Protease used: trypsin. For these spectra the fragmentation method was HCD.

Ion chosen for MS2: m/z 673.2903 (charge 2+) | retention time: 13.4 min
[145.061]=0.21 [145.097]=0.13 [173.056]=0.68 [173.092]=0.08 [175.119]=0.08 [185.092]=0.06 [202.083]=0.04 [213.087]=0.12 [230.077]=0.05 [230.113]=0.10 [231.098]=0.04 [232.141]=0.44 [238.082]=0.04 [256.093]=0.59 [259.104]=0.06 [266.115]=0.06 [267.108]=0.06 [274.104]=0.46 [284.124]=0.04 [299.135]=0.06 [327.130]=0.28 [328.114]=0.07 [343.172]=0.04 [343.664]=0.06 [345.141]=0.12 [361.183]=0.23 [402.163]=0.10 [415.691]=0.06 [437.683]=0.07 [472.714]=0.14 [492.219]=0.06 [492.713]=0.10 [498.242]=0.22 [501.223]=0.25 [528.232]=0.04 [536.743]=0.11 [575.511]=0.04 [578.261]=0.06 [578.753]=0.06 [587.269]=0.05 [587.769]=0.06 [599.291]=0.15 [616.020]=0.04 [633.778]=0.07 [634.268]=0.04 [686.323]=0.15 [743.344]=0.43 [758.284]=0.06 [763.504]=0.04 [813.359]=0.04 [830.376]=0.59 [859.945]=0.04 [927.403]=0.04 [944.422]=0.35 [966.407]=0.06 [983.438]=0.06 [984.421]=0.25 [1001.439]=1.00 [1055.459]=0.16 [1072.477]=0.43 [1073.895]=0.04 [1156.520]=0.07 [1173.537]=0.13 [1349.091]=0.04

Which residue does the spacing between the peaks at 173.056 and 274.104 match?
Difference 101.048, in line with threonine (T) (residue mass 101.048).

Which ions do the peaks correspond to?
y10 = 1001.439, b1 = 173.056, b2-H2O = 256.093, y8 = 830.376, b2 = 274.104, y2 = 232.141, y7 = 743.344, y11 = 1072.477, y9 = 944.422, b3-H2O = 327.130, y10^2 = 501.223, y10-NH3 = 984.421, y3 = 361.183, y4 = 498.242, a1 = 145.061, y11-NH3 = 1055.459, y6 = 686.323, y5 = 599.291, y9^2 = 472.714, int(TA-CO) = 145.097, b3 = 345.141, y11^2 = 536.743, b4 = 402.163, y10-NH3^2 = 492.713, int(TAG) = 230.113, int(TA) = 173.092, y1 = 175.119, y6^2 = 343.664, y12^2 M+1 = 587.769, int(HE) = 267.108, y12-NH3^2 = 578.753, int(GNS) = 259.104, y10-H2O = 983.438, y10-H2O^2 = 492.219, y12-H2O^2 = 578.261, y8^2 = 415.691, y12^2 = 587.269, y3-H2O = 343.172, y11-NH3^2 = 528.232, int(NS) = 202.083

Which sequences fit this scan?
[Carbamyl]-ETAGNSGSTHEGR, very strong